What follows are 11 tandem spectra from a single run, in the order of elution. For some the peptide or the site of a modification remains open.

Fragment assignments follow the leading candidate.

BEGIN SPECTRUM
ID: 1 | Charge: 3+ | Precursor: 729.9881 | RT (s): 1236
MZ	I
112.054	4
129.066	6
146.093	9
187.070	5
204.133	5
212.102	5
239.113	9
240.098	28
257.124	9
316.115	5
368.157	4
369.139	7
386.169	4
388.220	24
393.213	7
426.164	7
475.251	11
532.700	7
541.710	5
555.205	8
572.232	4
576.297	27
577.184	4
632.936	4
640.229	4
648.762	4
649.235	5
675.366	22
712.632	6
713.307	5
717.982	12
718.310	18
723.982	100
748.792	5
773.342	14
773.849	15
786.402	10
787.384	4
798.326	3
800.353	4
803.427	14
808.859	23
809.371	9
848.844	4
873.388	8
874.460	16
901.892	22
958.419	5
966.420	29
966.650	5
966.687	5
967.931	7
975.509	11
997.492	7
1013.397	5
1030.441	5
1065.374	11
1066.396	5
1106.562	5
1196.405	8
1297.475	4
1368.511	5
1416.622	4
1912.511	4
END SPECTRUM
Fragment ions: 723.982: precursor-H2O+++; 966.420: y19++; 240.098: b2-NH3+; 576.297: y6+; 388.220: y4+; 808.859: y16++; 675.366: y7+; 901.892: y18++; 874.460: y9+; 773.849: y15++ isotope; 803.427: y8+; 773.342: y15++; 975.509: y10+; 1065.374: b10-NH3+; 475.251: y5+; 786.402: y8-NH3+; 257.124: b2+; 239.113: b2-H2O+; 873.388: y17++; 1196.405: b11-NH3+; 555.205: b5-NH3+; 369.139: b3-NH3+; 393.213: y8-H2O++; 426.164: b4-NH3+; 1368.511: b13-NH3+; 316.115: int. EGE; 1030.441: y20++; 187.070: int. EG; 204.133: y2+; 1106.562: y11+; 368.157: b3-H2O+; 800.353: y16-NH3++; 1297.475: b12-NH3+; 572.232: b5+; 386.169: b3+
Assignment: QQEGEASSQDMTAQVTSPSGK with a sodium ion in place of a proton (+21.982 Da) (unlocalised)
Certainty: 90%
Protein: Filamin-C (Flnc, Q8VHX6)
Position in protein: 2241-2261
Precursor neutral mass: 2186.942 Da

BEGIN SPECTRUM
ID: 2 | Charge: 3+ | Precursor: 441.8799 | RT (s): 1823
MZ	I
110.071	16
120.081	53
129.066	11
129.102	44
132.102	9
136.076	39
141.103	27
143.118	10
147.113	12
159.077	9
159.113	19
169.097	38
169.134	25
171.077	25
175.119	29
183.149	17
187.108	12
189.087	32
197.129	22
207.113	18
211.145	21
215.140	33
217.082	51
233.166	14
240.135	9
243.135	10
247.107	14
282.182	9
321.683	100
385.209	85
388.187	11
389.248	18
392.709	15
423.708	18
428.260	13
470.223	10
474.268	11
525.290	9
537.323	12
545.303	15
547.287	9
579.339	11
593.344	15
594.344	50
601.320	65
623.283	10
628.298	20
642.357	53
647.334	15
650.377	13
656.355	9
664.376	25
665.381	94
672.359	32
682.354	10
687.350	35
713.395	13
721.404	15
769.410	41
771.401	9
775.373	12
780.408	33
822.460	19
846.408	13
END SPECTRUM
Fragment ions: 120.081: Imm-F; 136.076: Imm-Y; 175.119: y1+; 628.298: y5+; 423.708: y7++; 110.071: Imm-H; 846.408: y7+; 775.373: y6+; 388.187: y6++; 525.290: y4+
Assignment: QYSVAFCNHVR
Certainty: 70%
Precursor neutral mass: 1322.618 Da

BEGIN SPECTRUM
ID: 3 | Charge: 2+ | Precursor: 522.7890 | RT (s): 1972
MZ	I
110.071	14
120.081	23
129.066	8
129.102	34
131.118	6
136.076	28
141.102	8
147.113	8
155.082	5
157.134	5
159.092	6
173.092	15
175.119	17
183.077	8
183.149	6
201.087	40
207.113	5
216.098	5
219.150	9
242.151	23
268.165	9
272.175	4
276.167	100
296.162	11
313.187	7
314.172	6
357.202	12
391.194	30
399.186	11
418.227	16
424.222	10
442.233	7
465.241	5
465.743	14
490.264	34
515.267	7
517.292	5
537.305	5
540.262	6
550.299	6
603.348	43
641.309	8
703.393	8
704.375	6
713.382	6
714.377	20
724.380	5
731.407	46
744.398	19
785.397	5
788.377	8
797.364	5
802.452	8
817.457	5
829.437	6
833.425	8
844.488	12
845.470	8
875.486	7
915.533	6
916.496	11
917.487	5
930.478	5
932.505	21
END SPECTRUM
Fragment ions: 276.167: y2+; 731.407: y6+; 603.348: y5+; 201.087: b2+; 490.264: y4+; 391.194: y3+; 242.151: int. IQ; 714.377: y6-NH3+; 175.119: y1+; 173.092: a2+; 357.202: y6-H2O++; 844.488: y7+; 296.162: b3-H2O+; 424.222: b4-H2O+; 183.077: b2-H2O+; 313.187: int. AIQ; 442.233: b4+; 915.533: y8+; 314.172: b3+; 537.305: b5-H2O+
Assignment: EAIQLVN(deam)TR
Certainty: 99%
Matched intensity: 52%
Bonds covered: 8 of 8
Protein: Delta-1-pyrroline-5-carboxylate synthase (Aldh18a1, Q9Z110)
Position in protein: 531-539
Precursor neutral mass: 1043.563 Da

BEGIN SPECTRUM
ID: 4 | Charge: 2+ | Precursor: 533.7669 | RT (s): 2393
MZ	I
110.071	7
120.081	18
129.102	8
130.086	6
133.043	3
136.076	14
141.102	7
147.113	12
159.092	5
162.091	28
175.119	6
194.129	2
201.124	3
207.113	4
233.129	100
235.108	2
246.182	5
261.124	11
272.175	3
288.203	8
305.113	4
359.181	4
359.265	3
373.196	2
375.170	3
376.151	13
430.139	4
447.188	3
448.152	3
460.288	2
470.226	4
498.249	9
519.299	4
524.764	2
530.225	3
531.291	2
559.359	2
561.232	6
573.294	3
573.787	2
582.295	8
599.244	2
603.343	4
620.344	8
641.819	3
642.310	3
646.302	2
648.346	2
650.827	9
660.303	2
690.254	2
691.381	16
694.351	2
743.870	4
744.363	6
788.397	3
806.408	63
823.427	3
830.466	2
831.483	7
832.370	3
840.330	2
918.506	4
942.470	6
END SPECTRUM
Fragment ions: 233.129: a2+; 806.408: y7+; 691.381: y6+; 136.076: Imm-Y; 376.151: b3+; 147.113: y1+; 261.124: b2+; 620.344: y5+; 129.102: y1-H2O+; 130.086: y1-NH3+; 246.182: y2+; 519.299: y4+; 530.225: b5-H2O+; 133.043: Imm-C(cam); 375.170: int. TC(cam)L; 448.152: int. DATC(cam); 788.397: y7-H2O+; 359.265: y3+; 447.188: b4+; 524.764: precursor-H2O++; 690.254: b6-H2O+
Assignment: (+26)-AYDATC(cam)LVK
Certainty: 70%
Precursor neutral mass: 1065.519 Da

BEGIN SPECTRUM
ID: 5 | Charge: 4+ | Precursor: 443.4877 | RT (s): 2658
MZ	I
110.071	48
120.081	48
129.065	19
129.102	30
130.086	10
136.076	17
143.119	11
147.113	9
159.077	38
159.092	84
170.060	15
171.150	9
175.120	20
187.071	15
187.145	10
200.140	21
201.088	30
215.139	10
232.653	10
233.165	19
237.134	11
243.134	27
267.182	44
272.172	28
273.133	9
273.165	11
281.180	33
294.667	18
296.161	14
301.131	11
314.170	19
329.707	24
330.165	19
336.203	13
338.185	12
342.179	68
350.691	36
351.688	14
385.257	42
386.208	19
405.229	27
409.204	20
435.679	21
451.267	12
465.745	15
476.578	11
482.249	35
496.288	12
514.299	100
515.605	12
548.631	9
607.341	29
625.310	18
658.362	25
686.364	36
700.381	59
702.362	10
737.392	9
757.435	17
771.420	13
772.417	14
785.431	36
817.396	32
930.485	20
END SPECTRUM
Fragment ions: 110.071: Imm-H; 482.249: y11+++; 817.396: y6+; 200.140: a3+; 409.204: y6++; 175.120: y1+; 930.485: y7+; 314.170: b6++; 129.065: b2+; 294.667: y4++; 136.076: Imm-Y; 465.745: y7++; 351.688: y5++; 772.417: y12++; 336.203: int. VVH; 451.267: y3+; 338.185: y2+; 702.362: y5+; 273.133: y6+++
Assignment: GAVVHYTILN(deam)NHIYR
Certainty: 98%
Matched intensity: 24%
Bonds covered: 11 of 14
Protein: Protein O-glucosyltransferase 3 (Poglut3, G5E897)
Position in protein: 187-201
Precursor neutral mass: 1769.922 Da

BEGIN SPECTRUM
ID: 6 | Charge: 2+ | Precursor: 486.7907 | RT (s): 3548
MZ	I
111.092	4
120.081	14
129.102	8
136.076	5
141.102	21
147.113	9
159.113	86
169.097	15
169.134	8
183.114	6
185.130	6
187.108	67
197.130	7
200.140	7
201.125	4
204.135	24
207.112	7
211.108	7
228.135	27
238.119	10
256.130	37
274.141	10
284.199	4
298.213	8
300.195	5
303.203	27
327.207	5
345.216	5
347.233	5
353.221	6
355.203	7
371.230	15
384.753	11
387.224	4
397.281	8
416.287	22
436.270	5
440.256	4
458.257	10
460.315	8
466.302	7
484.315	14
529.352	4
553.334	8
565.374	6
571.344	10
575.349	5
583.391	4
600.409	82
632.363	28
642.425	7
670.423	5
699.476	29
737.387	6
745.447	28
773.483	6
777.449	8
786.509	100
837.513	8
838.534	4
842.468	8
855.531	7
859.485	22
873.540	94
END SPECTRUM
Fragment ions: 632.363: y6+; 745.447: y7+; 228.135: b2+; 859.485: y8+; 147.113: y1+; 129.102: y1-H2O+; 460.315: y4+; 842.468: y8-NH3+; 200.140: a2+; 211.108: b2-NH3+; 347.233: y3+
Assignment: INIGDISIK
Certainty: 90%
Matched intensity: 15%
Bonds covered: 6 of 8
Protein: AP-3 complex subunit sigma-1 (Ap3s1, Q9DCR2)
Position in protein: 177-185
Precursor neutral mass: 971.567 Da
Cleavage: one end was not made by the enzyme

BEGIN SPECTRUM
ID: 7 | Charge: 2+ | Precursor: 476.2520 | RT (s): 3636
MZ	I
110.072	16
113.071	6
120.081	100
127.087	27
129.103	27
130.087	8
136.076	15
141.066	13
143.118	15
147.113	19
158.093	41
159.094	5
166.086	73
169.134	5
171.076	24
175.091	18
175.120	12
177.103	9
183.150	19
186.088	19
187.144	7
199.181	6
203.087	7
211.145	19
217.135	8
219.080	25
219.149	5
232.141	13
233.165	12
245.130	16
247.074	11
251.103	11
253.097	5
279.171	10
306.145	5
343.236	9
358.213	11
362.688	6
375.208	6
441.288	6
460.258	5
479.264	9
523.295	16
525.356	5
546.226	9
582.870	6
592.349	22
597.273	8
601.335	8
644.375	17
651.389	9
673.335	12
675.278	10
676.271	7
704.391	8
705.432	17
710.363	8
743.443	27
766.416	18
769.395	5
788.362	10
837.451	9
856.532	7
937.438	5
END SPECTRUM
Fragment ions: 120.081: Imm-F; 166.086: y1+; 158.093: a2+; 186.088: b2+; 766.416: y6+; 523.295: y4+; 673.335: b6+; 358.213: int. PFL; 279.171: y2+; 651.389: y5+; 837.451: y7+; 769.395: b7-NH3+; 159.094: a2+ isotope
Assignment: NADKPFLF
Certainty: 99%
Matched intensity: 35%
Bonds covered: 6 of 7
Protein: Choline transporter-like protein 2 (Slc44a2, Q8BY89)
Position in protein: 81-88
Precursor neutral mass: 950.489 Da
Cleavage: one end was not made by the enzyme

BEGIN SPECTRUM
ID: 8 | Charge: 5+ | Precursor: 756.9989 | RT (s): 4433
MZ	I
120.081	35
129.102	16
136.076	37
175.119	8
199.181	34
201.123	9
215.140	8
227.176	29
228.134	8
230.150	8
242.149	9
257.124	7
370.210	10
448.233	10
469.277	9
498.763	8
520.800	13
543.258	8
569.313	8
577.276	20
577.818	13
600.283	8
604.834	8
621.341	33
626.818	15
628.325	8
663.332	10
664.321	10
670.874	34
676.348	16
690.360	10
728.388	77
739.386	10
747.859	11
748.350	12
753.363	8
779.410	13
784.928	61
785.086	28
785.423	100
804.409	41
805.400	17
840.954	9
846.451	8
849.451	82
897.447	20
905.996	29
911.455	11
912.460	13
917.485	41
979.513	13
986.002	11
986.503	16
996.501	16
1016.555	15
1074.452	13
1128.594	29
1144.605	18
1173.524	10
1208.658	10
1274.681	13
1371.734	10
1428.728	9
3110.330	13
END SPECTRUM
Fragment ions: 785.423: y15++ isotope; 849.451: y16++; 728.388: y14++; 784.928: y15++; 136.076: Imm-Y; 120.081: Imm-F; 199.181: a2+; 670.874: y13++; 621.341: y12++; 227.176: b2+; 1128.594: y21++; 905.996: y17++; 785.086: y22+++; 986.503: b18++ isotope; 912.460: b17++; 577.818: y11++; 979.513: y18++; 520.800: y10++; 986.002: b18++; 1371.734: b12+; 1208.658: b11+; 201.123: int. TV; 840.954: y16-NH3++; 1428.728: b13+; 604.834: b11++; 228.134: int. NL; 230.150: int. TK; 175.119: y1+; 846.451: b16-H2O++; 569.313: b10++; 215.140: int. IT; 543.258: int. PPSNF
Assignment: LITKPQNLNDAYGPPSNFLEIDVSNPQTVGVGR(me)GR
Certainty: 35%
Precursor neutral mass: 3779.958 Da

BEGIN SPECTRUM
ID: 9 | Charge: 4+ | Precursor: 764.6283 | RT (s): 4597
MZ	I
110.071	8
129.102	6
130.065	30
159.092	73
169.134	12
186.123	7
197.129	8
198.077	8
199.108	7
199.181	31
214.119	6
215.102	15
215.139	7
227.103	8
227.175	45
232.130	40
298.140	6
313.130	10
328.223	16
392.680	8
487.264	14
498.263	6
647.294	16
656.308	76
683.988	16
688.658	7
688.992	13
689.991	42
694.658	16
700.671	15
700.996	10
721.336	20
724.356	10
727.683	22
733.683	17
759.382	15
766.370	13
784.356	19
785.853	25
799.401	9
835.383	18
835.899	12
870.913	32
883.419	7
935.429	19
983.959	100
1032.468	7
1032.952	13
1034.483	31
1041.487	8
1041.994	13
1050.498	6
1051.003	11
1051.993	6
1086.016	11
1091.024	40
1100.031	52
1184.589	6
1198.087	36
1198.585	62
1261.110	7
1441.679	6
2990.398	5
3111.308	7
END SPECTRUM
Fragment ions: 159.092: Imm-W; 1198.585: b23++ isotope; 1100.031: b21++; 1091.024: b21-H2O++; 232.130: y2+; 1198.087: b23++; 733.683: b21+++; 215.102: y2-NH3+; 700.671: b20+++; 1041.994: b20-H2O++ isotope; 1051.003: b20++ isotope; 1041.487: b20-H2O++; 110.071: Imm-H; 214.119: y2-H2O+; 1050.498: b20++
Assignment: LGVHALSC(cam)HGWVLGEHGDSSVPVWSGVNV
Certainty: 60%
Precursor neutral mass: 3054.484 Da

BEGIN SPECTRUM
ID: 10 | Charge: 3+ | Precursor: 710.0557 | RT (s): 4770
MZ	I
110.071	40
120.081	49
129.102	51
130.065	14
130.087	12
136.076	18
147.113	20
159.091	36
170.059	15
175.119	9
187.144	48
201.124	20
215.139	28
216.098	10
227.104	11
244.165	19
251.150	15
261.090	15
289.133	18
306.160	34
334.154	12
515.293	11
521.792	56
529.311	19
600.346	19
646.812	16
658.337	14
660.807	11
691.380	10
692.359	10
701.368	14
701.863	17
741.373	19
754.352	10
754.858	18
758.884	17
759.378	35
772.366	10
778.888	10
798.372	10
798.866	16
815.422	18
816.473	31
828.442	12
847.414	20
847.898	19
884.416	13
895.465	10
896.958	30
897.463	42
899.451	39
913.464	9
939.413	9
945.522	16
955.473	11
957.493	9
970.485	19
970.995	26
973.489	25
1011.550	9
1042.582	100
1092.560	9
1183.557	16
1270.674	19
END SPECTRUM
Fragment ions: 1042.582: y9+; 521.792: y9++; 129.102: y1-H2O+; 187.144: a2+; 759.378: b7+; 816.473: y7+; 215.139: b2+; 973.489: b9+; 147.113: y1+; 741.373: b7-H2O+; 1270.674: y11+; 945.522: y8+; 658.337: b6+; 130.087: y1-NH3+; 955.473: b9-H2O+; 957.493: y17++
Assignment: TILSN(deam)QTVDIPENVEITLK
Certainty: 90%
Other candidates: TILSNQ(deam)TVDIPENVEITLK (confidence 5%)
The peaks do not settle the modification site.
Matched intensity: 37%
Bonds covered: 9 of 18
Precursor neutral mass: 2127.145 Da

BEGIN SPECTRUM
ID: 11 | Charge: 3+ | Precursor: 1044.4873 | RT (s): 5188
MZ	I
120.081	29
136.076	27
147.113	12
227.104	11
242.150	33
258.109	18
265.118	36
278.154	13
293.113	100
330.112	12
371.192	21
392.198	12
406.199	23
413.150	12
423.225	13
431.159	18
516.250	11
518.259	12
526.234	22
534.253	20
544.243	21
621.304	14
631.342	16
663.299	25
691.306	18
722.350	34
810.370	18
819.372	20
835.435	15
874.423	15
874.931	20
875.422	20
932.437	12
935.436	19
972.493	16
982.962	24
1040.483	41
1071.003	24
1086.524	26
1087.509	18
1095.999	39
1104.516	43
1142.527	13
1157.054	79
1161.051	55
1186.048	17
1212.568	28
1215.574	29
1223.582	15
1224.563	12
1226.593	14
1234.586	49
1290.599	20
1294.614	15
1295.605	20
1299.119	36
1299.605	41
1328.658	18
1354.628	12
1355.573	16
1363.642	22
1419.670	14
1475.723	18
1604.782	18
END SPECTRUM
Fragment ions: 293.113: b2+; 1161.051: y19++; 1234.586: y20++; 1104.516: y18++; 1040.483: y17++; 1095.999: y18-NH3++; 1299.119: y21++; 265.118: a2+; 722.350: y6+; 242.150: int. LQ; 1215.574: y10+; 120.081: Imm-F; 136.076: Imm-Y; 1086.524: y9+; 663.299: b5+; 982.962: y16++; 406.199: b3+; 371.192: int. ELQ; 534.253: b4+; 1290.599: y21-NH3++; 1475.723: y12+; 258.109: int. QE; 1328.658: y11+; 1604.782: y13+; 810.370: b6+; 972.493: y8+; 835.435: y7+; 1419.670: y23++; 621.304: y5+; 278.154: y2+; 147.113: y1+; 1354.628: y22-NH3++; 932.437: y15++; 518.259: int. LQEF; 392.198: y3+; 516.250: b4-H2O+
Assignment: YELQEFLQDTC(cam)VEFLENHITTQNMK as its M+1 isotope
Certainty: 99%
Matched intensity: 62%
Bonds covered: 21 of 24
Protein: Endothelial protein C receptor (Procr, Q64695)
Position in protein: 180-204
Precursor neutral mass: 3130.440 Da (M+1 peak)

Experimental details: The origin of the sample is Mus musculus. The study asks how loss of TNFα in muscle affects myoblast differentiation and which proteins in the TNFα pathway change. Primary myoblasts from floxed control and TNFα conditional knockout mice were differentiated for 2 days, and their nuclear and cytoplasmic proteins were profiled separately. Conditions of this sample: material: primary myoblasts; genotype: floxed control (Tnf flox); time: 2 days differentiation; extract: cytoplasmic protein fraction. Cleavage enzyme: trypsin. Recorded with HCD fragmentation (instrument: Orbitrap Exploris 480).